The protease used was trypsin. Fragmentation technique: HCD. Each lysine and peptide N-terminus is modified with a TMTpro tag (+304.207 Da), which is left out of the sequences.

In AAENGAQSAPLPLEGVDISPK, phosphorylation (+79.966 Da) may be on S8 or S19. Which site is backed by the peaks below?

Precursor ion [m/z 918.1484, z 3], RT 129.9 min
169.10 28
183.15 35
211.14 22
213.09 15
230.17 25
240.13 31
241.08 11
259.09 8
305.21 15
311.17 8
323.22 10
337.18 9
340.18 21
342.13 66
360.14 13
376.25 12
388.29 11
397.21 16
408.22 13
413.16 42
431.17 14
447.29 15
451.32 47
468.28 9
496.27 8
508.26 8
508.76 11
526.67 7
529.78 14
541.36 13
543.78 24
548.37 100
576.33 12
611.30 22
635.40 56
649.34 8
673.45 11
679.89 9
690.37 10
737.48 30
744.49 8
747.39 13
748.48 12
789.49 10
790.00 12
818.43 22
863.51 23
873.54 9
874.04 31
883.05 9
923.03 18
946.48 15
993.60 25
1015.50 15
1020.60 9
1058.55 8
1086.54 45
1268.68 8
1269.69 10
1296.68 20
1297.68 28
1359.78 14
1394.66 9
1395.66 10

The observation of y3 at 635.40, y4 at 748.48 and y5 at 863.51 is consistent with S8 and inconsistent with S19. S8 bears the modification, and the peptide is AAENGAQS[Phospho]APLPLEGVDISPK.

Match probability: 99%
Fragment matches: y1 (451.32), y2 (548.37), y3 (635.40), y4 (748.48), y5 (863.51), y10^2+ (679.89), b1 (376.25), b2 (447.29), b3 (576.33), b4 (690.37), b5 (747.39), b6 (818.43), b7 (946.48), b11 (1394.66), b8-98 (1015.50), b9-98 (1086.54), b11-98 (1296.68), internal PLE (340.18), internal PLEG (397.21), internal PLEGV (496.27), internal PLEGVD (611.30), intact tag (305.21), b11-98 isotope (1297.68), b11 isotope (1395.66)